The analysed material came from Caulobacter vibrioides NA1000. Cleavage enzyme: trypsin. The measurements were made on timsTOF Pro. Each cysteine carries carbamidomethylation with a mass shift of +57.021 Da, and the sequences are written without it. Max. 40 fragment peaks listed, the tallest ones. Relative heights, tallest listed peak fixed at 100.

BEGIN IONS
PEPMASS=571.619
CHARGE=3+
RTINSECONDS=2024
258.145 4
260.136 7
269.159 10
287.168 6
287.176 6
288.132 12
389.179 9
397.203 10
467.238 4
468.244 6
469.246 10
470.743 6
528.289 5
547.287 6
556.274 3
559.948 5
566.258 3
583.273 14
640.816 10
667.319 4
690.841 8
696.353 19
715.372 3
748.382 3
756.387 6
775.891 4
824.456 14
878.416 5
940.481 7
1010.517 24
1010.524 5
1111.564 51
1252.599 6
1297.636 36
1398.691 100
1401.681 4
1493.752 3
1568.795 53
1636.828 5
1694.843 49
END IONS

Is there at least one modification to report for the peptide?
No, none to report.

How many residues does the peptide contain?
Number of residues: 16.

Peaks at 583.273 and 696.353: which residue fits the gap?
The match is leucine or isoleucine (L/I): gap 113.080, residue mass 113.084.

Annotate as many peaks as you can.
| m/z | ion |
|---|---|
| 258.15 | internal-SGI |
| 288.13 | internal-TW |
| 389.18 | internal-TWT |
| 397.20 | y3 |
| 468.24 | y4 |
| 547.29 | y10-H2O 2+ |
| 583.27 | y5 |
| 640.82 | y11-NH3 2+ |
| 690.84 | y12-H2O 2+ |
| 696.35 | y6 |
| 756.39 | y13 2+ |
| 775.89 | y14-H2O 2+ |
| 824.46 | y7 |
| 1010.52 | y9 |
| 1111.56 | y10 |
| 1297.64 | y11 |
| 1398.69 | y12 |
| 1493.75 | y13-H2O |
| 1568.80 | y14 |

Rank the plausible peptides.
GSGITWTADKLDAYSK [99%]